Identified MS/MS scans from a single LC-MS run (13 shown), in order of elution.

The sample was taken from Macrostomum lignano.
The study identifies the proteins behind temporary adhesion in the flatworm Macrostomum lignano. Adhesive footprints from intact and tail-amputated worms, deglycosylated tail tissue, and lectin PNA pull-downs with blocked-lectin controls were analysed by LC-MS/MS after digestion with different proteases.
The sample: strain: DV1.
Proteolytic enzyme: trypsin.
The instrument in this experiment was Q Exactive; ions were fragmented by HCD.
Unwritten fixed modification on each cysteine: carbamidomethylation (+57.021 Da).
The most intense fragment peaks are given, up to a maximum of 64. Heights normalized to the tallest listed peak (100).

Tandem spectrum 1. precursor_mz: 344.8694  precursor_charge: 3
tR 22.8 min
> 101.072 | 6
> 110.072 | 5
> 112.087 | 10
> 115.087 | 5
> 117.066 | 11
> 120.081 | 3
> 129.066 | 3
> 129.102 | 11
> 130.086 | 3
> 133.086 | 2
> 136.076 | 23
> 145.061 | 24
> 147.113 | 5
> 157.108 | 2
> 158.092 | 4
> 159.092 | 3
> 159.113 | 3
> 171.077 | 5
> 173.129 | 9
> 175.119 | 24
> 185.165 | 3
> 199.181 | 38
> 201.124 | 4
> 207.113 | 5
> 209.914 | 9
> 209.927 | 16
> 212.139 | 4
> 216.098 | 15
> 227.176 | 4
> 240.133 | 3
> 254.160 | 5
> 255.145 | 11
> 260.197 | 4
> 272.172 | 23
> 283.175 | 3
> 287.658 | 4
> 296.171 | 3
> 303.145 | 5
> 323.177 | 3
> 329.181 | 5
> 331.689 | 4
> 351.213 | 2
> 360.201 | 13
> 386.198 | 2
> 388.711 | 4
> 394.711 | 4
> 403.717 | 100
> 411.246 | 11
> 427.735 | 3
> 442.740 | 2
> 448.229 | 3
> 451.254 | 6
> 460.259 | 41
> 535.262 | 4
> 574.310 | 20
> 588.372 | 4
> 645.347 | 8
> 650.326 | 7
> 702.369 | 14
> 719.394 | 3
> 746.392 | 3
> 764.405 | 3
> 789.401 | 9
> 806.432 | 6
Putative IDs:
1. LLSGAYRPR - firm
Error: -1.2 ppm; Bond coverage: 7 of 8; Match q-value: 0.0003; Observed mass: 1031.586 Da
Peak labels: 101.072 (internal-GA-CO); 112.087 (immonium R-NH3); 117.066 (internal-SG-CO); 129.066 (internal-GA); 136.076 (immonium Y); 145.061 (internal-SG); 157.108 (y1-H2O); 158.092 (y1-NH3); 173.129 (internal-LS-CO); 175.119 (y1); 199.181 (a2); 201.124 (internal-LS); 216.098 (internal-SGA); 227.176 (b2); 254.160 (y2-H2O); 255.145 (y2-NH3); 272.172 (y2); 287.658 (y4-NH3++); 296.171 (y4++); 323.177 (y5-NH3++); 329.181 (internal-LSGA); 331.689 (y5++); 360.201 (y6++); 394.711 (y7-H2O++); 403.717 (y7++); 411.246 (y3-NH3); 448.229 (internal-GAYR); 451.254 (y8-H2O++); 460.259 (y8++); 574.310 (y4-NH3); 645.347 (y5-NH3); 702.369 (y6-NH3); 719.394 (y6); 789.401 (y7-NH3); 806.432 (y7)

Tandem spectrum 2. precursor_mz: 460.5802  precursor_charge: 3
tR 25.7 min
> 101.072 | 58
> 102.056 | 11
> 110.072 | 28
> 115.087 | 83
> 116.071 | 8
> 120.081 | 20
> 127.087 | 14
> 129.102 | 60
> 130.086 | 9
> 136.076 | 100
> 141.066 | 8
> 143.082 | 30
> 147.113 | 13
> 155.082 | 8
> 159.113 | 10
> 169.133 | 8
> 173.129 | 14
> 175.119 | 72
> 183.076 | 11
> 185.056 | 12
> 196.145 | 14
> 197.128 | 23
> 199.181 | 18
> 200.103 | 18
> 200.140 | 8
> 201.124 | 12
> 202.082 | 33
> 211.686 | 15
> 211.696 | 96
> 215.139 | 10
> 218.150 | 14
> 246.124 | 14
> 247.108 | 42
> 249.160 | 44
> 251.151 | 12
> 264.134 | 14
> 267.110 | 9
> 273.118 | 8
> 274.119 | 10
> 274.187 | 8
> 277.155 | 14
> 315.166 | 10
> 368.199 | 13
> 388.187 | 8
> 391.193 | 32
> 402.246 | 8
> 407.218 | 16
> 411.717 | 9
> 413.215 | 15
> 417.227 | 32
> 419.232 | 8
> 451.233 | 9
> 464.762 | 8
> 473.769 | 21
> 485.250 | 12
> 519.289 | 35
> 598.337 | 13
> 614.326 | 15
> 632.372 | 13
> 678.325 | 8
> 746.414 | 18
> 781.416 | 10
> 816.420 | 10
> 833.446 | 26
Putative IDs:
1. AAQYLSNLKSER - firm
Error: -1.2 ppm; Bond coverage: 8 of 11; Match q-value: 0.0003; Observed mass: 1378.719 Da
Peak labels: 101.072 (immonium Q); 102.056 (immonium E); 115.087 (a2); 136.076 (immonium Y); 143.082 (b2); 175.119 (y1); 315.166 (internal-LSN); 391.193 (y3); 417.227 (y7++); 464.762 (y8-H2O++); 473.769 (y8++); 519.289 (y4); 632.372 (y5); 746.414 (y6); 816.420 (y7-NH3); 833.446 (y7)

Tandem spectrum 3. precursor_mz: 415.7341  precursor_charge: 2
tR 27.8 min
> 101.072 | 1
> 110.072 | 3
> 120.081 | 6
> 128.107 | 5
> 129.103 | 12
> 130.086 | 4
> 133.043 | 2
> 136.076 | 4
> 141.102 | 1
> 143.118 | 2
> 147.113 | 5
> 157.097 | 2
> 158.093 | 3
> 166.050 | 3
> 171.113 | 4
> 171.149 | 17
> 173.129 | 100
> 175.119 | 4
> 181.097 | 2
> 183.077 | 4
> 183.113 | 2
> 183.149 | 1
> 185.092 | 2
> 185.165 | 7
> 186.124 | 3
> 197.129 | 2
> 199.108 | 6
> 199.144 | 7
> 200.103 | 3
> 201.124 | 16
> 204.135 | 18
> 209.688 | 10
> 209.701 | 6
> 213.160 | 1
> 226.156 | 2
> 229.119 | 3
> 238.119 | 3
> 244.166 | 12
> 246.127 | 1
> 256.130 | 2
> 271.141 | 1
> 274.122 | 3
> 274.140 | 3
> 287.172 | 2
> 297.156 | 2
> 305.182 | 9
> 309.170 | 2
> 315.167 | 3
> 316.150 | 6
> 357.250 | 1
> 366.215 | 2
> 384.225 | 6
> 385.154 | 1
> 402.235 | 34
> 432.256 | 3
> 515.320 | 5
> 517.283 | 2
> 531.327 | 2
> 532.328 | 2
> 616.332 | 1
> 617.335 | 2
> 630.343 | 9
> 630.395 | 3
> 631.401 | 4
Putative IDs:
1. SLDLPTGK - firm
Error: -1.1 ppm; Bond coverage: 6 of 7; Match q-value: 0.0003; Observed mass: 829.454 Da
Peak labels: 129.103 (y1-H2O); 130.086 (y1-NH3); 147.113 (y1); 171.113 (internal-PT-CO); 173.129 (a2); 181.097 (internal-PT-H2O); 183.113 (b2-H2O); 186.124 (y2-H2O); 199.108 (internal-PT); 201.124 (b2); 204.135 (y2); 229.119 (internal-LD); 238.119 (internal-PTG-H2O); 256.130 (internal-PTG); 287.172 (y3-H2O); 305.182 (y3); 316.150 (b3); 384.225 (y4-H2O); 402.235 (y4); 515.320 (y5); 630.343 (y6)

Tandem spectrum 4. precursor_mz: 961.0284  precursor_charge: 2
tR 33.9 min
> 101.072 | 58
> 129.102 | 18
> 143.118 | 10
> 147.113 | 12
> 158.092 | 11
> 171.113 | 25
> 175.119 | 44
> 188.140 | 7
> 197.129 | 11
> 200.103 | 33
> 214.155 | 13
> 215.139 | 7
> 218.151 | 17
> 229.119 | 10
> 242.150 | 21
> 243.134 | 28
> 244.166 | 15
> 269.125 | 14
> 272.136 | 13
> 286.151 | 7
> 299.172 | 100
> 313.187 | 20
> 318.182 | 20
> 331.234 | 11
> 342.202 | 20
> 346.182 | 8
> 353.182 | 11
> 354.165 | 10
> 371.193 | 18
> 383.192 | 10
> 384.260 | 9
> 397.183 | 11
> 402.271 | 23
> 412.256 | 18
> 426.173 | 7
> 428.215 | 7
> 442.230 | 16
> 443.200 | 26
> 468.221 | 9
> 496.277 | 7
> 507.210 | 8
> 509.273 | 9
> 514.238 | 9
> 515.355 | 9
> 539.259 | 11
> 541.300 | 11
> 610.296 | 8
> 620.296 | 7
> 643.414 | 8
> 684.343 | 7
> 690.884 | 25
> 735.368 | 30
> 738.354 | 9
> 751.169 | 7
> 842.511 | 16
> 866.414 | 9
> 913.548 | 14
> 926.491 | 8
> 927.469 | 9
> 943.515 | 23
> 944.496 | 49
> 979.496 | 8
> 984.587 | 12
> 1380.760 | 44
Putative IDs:
1. VAQLEPGNQAAAQQIALAK - firm
Error: -0.3 ppm; Bond coverage: 13 of 18; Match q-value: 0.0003; Observed mass: 1920.042 Da
Peak labels: 101.072 (immonium Q); 129.102 (y1-H2O); 143.118 (a2); 147.113 (y1); 171.113 (b2); 218.151 (y2); 269.125 (internal-PGN); 299.172 (b3); 313.187 (internal-AQL); 331.234 (y3); 353.182 (internal-QLE-H2O); 371.193 (internal-QLE); 384.260 (y4-H2O); 397.183 (internal-PGNQ); 402.271 (y4); 412.256 (b4); 442.230 (internal-AQLE); 468.221 (internal-PGNQA); 515.355 (y5); 539.259 (internal-PGNQAA); 541.300 (b5); 643.414 (y6); 690.884 (y14++); 842.511 (y8); 913.548 (y9); 984.587 (y10); 1380.760 (y14)

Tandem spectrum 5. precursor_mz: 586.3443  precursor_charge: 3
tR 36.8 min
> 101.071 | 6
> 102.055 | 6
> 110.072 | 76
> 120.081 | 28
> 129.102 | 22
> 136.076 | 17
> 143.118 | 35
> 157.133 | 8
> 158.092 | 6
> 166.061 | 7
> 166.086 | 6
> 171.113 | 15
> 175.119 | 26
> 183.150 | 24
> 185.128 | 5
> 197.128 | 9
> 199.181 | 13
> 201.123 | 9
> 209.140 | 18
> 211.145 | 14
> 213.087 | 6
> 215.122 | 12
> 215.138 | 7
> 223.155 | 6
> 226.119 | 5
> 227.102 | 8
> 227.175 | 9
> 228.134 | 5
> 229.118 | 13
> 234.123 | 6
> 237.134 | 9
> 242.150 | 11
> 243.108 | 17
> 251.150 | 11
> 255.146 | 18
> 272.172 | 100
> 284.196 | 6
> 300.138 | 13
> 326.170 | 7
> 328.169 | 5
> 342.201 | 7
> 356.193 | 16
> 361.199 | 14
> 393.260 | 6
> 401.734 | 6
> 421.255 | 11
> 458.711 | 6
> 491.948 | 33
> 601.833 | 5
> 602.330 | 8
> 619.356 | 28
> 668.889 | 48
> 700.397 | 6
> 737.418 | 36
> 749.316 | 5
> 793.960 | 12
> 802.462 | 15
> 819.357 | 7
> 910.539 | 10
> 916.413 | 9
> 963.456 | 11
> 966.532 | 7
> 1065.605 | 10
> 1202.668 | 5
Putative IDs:
1. GLIHVNGRPLSLVEPR - firm
Error: +0.2 ppm; Bond coverage: 8 of 15; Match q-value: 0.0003; Observed mass: 1756.011 Da
Peak labels: 102.055 (immonium E); 110.072 (immonium H); 143.118 (a2); 158.092 (y1-NH3); 171.113 (b2); 175.119 (y1); 183.150 (internal-PL-CO); 199.181 (internal-LI-CO); 201.123 (internal-LS); 209.140 (internal-HV-CO); 211.145 (internal-PL); 223.155 (internal-IH-CO); 227.102 (internal-EP); 227.175 (internal-LI); 229.118 (internal-VE); 237.134 (internal-HV); 251.150 (internal-IH); 255.146 (y2-NH3); 272.172 (y2); 284.196 (b3); 326.170 (internal-VEP); 342.201 (internal-LVE); 393.260 (a4); 421.255 (b4); 491.948 (y13+++); 619.356 (y11++); 668.889 (y12++); 700.397 (y6); 737.418 (y13++); 793.960 (y14++); 910.539 (y8)

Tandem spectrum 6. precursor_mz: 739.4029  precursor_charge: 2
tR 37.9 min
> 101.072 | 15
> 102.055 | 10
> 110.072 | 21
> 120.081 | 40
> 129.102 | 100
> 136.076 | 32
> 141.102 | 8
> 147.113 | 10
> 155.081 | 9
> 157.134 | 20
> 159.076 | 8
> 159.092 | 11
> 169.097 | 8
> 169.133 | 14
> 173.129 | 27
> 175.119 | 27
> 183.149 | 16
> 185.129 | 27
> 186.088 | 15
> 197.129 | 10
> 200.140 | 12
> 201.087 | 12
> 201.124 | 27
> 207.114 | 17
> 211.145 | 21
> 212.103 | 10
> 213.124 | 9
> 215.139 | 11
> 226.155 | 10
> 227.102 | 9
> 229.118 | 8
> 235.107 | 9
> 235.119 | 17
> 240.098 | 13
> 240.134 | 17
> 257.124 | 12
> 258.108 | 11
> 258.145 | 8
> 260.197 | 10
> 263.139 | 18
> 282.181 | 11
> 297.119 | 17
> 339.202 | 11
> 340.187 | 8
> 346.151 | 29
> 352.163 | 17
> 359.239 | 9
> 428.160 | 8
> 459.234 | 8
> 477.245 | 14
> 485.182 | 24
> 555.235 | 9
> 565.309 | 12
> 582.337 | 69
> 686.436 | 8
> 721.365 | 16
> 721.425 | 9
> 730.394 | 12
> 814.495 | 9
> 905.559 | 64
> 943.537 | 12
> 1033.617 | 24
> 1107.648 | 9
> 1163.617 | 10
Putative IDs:
1. QGAGMGAPLLPPVNR - good
Error: +2.8 ppm; Bond coverage: 6 of 14; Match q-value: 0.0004; Observed mass: 1476.791 Da
Peak labels: 101.072 (a1); 175.119 (y1); 186.088 (b2); 240.098 (b3-NH3); 257.124 (b3); 282.181 (internal-APL); 297.119 (b4-NH3); 339.202 (internal-GAPL); 428.160 (b5-NH3); 485.182 (b6-NH3); 555.235 (b7-H2O); 565.309 (y5-NH3); 582.337 (y5); 730.394 (precursor-H2O++); 905.559 (y8); 1033.617 (y10)

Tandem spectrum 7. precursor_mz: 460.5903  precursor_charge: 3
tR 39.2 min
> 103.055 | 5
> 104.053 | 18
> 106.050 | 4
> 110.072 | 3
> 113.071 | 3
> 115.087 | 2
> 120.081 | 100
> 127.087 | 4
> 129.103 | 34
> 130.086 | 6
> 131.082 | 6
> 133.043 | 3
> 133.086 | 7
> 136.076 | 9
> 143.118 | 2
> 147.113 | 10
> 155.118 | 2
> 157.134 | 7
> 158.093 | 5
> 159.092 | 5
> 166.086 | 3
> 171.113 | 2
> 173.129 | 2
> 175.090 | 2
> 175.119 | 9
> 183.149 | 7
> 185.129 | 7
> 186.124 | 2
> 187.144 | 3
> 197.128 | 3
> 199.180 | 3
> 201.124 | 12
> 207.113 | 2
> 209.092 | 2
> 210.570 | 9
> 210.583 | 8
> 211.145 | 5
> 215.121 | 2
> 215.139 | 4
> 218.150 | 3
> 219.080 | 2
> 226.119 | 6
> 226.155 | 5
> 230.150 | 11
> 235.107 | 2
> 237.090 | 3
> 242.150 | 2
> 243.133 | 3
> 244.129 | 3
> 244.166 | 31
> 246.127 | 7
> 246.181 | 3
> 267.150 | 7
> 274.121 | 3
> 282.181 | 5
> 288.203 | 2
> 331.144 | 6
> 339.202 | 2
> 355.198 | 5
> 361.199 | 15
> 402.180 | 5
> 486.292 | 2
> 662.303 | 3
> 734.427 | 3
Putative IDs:
1. FFDKAATLLEPK - good
Error: -0.4 ppm; Bond coverage: 3 of 11; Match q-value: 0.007; Observed mass: 1378.749 Da
Peak labels: 120.081 (immonium F); 129.103 (y1-H2O); 130.086 (y1-NH3); 147.113 (y1); 226.119 (internal-AAT-H2O); 226.155 (y2-H2O); 244.129 (internal-AAT); 244.166 (y2); 267.150 (a2); 355.198 (y3-H2O); 486.292 (y4)

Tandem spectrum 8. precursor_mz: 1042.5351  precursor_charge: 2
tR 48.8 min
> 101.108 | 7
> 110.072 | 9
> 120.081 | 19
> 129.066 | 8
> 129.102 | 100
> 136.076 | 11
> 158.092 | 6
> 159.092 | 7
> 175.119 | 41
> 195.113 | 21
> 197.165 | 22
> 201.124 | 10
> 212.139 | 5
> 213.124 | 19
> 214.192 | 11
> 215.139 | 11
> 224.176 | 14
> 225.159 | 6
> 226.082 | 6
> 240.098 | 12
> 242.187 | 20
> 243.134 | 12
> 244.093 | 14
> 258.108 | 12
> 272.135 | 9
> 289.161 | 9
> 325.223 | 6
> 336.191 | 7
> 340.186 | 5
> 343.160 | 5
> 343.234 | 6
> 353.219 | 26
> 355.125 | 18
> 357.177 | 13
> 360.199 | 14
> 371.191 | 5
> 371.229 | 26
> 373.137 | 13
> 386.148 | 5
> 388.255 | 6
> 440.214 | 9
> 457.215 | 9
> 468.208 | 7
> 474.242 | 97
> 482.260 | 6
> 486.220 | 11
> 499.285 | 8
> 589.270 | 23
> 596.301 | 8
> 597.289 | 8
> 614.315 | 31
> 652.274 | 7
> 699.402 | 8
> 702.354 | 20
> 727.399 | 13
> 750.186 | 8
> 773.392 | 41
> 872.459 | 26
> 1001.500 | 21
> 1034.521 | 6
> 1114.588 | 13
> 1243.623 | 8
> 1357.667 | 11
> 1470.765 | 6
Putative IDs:
1. KLEQDINELEVALDNANR - firm
Error: +0.5 ppm; Bond coverage: 16 of 17; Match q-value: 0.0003; Observed mass: 2083.056 Da
Peak labels: 101.108 (a1); 158.092 (y1-NH3); 175.119 (y1); 214.192 (a2); 215.139 (internal-LE-CO); 224.176 (b2-H2O); 225.159 (b2-NH3); 240.098 (internal-EQ-H2O); 242.187 (b2); 243.134 (internal-LE); 244.093 (internal-QD); 258.108 (internal-EQ); 272.135 (y2-NH3); 289.161 (y2); 343.160 (internal-DIN); 343.234 (a3); 353.219 (b3-H2O); 355.125 (internal-EQD-H2O); 357.177 (internal-QDI); 360.199 (y3); 371.191 (internal-LEQ); 371.229 (b3); 373.137 (internal-EQD); 457.215 (y4-NH3); 474.242 (y4); 482.260 (b4-NH3); 486.220 (internal-LEQD); 499.285 (b4); 589.270 (y5); 596.301 (b5-H2O); 597.289 (b5-NH3); 614.315 (b5); 699.402 (a6); 702.354 (y6); 727.399 (b6); 773.392 (y7); 872.459 (y8); 1001.500 (y9); 1114.588 (y10); 1243.623 (y11); 1357.667 (y12); 1470.765 (y13)

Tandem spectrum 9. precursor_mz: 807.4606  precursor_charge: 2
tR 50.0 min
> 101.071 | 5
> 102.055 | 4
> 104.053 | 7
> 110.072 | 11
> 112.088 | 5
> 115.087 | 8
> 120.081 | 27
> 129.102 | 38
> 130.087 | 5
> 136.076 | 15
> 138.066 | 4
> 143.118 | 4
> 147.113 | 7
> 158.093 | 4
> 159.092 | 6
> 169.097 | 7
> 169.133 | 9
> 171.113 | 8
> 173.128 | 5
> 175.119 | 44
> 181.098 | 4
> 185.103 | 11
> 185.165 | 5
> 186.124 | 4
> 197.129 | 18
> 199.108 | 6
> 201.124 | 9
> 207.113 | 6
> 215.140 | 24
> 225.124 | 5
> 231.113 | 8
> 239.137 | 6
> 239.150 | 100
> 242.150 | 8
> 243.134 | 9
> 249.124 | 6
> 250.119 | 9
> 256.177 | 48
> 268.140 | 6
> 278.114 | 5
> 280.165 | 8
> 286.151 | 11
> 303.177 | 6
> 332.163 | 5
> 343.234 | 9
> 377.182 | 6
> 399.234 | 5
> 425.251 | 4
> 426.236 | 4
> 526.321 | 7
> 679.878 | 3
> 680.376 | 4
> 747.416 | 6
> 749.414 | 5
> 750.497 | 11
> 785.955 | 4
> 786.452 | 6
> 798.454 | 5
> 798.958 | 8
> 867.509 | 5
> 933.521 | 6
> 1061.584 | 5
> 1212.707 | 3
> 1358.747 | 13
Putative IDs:
1. VRPTVQSVLSMLQR - good
Error: -1.0 ppm; Bond coverage: 6 of 13; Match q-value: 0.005; Observed mass: 1612.907 Da
Peak labels: 101.071 (immonium Q); 104.053 (immonium M); 112.088 (immonium R-NH3); 158.093 (y1-NH3); 171.113 (internal-PT-CO); 173.128 (internal-TV-CO); 175.119 (y1); 181.098 (internal-PT-H2O); 199.108 (internal-PT); 201.124 (internal-TV); 239.150 (b2-NH3); 242.150 (internal-LQ); 256.177 (b2); 286.151 (y2-NH3); 303.177 (y2); 332.163 (internal-LSM); 399.234 (y3-NH3); 425.251 (b8-H2O++); 426.236 (internal-PTVQ); 679.878 (y12++); 680.376 (y12++ M+1); 747.416 (y6); 749.414 (y13-NH3++); 798.454 (precursor-H2O++); 798.958 (precursor-H2O++ M+1); 867.509 (b8); 933.521 (y8); 1061.584 (y9); 1358.747 (y12)

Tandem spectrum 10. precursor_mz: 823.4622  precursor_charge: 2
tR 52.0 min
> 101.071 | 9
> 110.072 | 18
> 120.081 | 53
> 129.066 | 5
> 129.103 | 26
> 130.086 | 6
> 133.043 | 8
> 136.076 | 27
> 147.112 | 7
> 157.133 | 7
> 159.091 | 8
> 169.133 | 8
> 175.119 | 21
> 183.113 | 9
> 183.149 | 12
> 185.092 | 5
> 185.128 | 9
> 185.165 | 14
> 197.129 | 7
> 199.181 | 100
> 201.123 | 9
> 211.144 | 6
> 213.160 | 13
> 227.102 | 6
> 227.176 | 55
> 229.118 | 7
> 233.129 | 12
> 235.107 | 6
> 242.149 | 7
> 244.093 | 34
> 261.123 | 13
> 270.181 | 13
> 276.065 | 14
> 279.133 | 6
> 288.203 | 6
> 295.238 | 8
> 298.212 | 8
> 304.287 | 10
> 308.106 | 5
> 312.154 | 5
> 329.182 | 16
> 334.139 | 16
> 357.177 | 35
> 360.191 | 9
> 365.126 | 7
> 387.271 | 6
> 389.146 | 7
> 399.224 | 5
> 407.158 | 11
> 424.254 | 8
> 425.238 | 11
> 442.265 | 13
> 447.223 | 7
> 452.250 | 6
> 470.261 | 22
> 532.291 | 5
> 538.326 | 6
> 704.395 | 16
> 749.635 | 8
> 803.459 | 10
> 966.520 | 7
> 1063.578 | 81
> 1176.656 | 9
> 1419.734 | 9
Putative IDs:
1. ILAGDLPYVTSEVLR - firm
Error: +0.7 ppm; Bond coverage: 10 of 14; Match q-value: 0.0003; Observed mass: 1644.910 Da
Peak labels: 101.071 (internal-AG-CO); 129.066 (internal-AG); 136.076 (immonium Y); 157.133 (internal-LA-CO); 175.119 (y1); 183.113 (internal-VT-H2O); 183.149 (internal-LP-CO); 185.128 (internal-LA); 185.165 (internal-VL-CO); 199.181 (a2); 201.123 (internal-VT); 211.144 (internal-LP); 213.160 (internal-VL); 227.176 (b2); 229.118 (internal-DL); 233.129 (internal-PY-CO); 242.149 (internal-LAG); 244.093 (internal-AGD); 261.123 (internal-PY); 288.203 (y2); 298.212 (b3); 357.177 (internal-LAGD); 360.191 (internal-PYV); 387.271 (y3); 442.265 (a5); 452.250 (b5-H2O); 470.261 (b5); 532.291 (y9++); 704.395 (y6); 803.459 (y7); 966.520 (y8); 1063.578 (y9); 1176.656 (y10); 1419.734 (y13)

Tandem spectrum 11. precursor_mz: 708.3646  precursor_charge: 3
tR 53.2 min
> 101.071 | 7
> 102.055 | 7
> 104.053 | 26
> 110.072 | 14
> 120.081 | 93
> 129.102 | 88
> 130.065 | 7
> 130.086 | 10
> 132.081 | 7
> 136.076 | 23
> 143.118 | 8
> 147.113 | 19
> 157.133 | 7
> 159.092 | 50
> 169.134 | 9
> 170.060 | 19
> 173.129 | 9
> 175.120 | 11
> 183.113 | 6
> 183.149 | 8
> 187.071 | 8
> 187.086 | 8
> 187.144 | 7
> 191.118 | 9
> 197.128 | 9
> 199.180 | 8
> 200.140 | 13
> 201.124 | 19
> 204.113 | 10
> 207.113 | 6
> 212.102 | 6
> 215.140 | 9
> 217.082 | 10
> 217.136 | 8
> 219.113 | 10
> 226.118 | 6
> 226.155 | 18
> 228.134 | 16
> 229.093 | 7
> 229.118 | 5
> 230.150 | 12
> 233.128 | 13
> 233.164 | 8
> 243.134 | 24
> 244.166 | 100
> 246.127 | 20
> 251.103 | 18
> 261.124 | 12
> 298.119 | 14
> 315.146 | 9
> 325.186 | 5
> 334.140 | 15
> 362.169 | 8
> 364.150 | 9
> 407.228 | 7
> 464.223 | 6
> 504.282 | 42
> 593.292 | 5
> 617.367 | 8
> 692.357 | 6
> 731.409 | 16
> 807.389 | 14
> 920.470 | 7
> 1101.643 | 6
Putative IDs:
1. TKSEFVDIMNNLNLPYPK - firm
Error: -2.3 ppm; Bond coverage: 11 of 17; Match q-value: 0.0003; Observed mass: 2122.072 Da
Peak labels: 102.055 (immonium E); 104.053 (immonium M); 120.081 (immonium F); 129.102 (y1-H2O); 130.086 (y1-NH3); 136.076 (immonium Y); 147.113 (y1); 200.140 (internal-NL-CO); 201.124 (internal-DI-CO); 217.082 (internal-SE); 226.155 (y2-H2O); 228.134 (internal-NL); 229.093 (internal-NN); 229.118 (internal-DI); 230.150 (b2); 233.128 (internal-PY-CO); 244.166 (y2); 261.124 (internal-PY); 325.186 (internal-NLP); 362.169 (internal-FVD); 364.150 (internal-SEF); 407.228 (y3); 504.282 (y4); 593.292 (b5); 617.367 (y5); 692.357 (b6); 731.409 (y6); 807.389 (b7); 920.470 (b8)

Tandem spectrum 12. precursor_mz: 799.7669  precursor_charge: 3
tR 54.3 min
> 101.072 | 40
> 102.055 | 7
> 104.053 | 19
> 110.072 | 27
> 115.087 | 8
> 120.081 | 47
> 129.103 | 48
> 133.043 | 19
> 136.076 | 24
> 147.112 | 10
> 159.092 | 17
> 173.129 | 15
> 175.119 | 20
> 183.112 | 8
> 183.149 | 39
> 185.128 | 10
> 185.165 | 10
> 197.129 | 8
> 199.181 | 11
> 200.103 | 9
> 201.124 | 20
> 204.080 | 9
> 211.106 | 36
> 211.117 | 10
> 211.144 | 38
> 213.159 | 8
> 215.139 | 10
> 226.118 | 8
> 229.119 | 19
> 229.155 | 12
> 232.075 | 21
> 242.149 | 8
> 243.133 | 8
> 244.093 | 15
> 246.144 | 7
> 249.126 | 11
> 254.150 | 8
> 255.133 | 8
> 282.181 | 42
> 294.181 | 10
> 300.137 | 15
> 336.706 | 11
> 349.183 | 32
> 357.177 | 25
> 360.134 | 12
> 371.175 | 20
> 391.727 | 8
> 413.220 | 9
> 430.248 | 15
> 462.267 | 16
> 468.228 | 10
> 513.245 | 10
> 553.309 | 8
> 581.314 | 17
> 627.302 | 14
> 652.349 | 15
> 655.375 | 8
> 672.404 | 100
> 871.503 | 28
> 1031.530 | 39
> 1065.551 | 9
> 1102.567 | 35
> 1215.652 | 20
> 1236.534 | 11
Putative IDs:
1. IDQPLTAGSSLVLACAQPLLSSR - good
Error: +2.3 ppm; Bond coverage: 10 of 22; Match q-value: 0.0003; Observed mass: 2396.279 Da
Peak labels: 101.072 (immonium Q); 133.043 (immonium C(cam)); 175.119 (y1); 201.124 (a2); 211.106 (b2-H2O); 229.119 (b2); 336.706 (y6++); 349.183 (y3); 357.177 (b3); 360.134 (internal-CAQ); 391.727 (y7-H2O++); 462.267 (y4); 655.375 (y6-NH3); 672.404 (y6); 871.503 (y8); 1031.530 (y9); 1065.551 (b11-H2O); 1102.567 (y10); 1215.652 (y11)

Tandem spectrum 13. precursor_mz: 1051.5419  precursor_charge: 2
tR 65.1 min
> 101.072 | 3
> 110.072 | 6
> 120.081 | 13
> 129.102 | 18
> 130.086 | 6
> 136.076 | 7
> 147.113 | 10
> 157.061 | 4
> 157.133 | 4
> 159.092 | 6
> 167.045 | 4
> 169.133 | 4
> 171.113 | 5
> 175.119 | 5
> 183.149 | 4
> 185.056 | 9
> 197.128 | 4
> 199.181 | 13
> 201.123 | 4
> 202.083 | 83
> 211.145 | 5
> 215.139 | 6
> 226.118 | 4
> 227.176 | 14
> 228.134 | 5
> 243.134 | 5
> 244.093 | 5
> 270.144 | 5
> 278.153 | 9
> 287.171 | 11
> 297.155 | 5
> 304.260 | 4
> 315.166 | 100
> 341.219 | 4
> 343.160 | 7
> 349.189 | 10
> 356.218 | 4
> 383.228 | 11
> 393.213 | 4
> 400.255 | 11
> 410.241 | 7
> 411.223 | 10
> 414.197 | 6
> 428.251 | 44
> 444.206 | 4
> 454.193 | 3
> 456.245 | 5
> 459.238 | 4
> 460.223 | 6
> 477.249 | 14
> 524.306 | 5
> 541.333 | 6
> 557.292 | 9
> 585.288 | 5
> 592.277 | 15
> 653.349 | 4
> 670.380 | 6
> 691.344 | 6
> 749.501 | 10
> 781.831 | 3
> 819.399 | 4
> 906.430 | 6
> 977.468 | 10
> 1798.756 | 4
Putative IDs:
1. SNLLIEIDNLASQVDQAMK - firm
Error: -1.6 ppm; Bond coverage: 14 of 18; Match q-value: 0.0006; Observed mass: 2101.069 Da
Peak labels: 101.072 (immonium Q); 129.102 (y1-H2O); 130.086 (y1-NH3); 147.113 (y1); 185.056 (b2-NH3); 199.181 (internal-LL-CO); 202.083 (b2); 215.139 (internal-IE-CO); 227.176 (internal-LL); 228.134 (internal-NL); 243.134 (internal-IE); 244.093 (internal-DQ); 278.153 (y2); 287.171 (a3); 297.155 (b3-H2O); 315.166 (b3); 341.219 (internal-NLL); 343.160 (internal-IDN); 349.189 (y3); 356.218 (internal-LIE); 400.255 (a4); 410.241 (b4-H2O); 411.223 (b4-NH3); 414.197 (internal-DNLA); 428.251 (b4); 456.245 (internal-IDNL); 459.238 (y4-H2O); 460.223 (y4-NH3); 477.249 (y4); 524.306 (b5-NH3); 541.333 (b5); 592.277 (y5); 653.349 (b6-NH3); 670.380 (b6); 691.344 (y6); 819.399 (y7); 906.430 (y8); 977.468 (y9)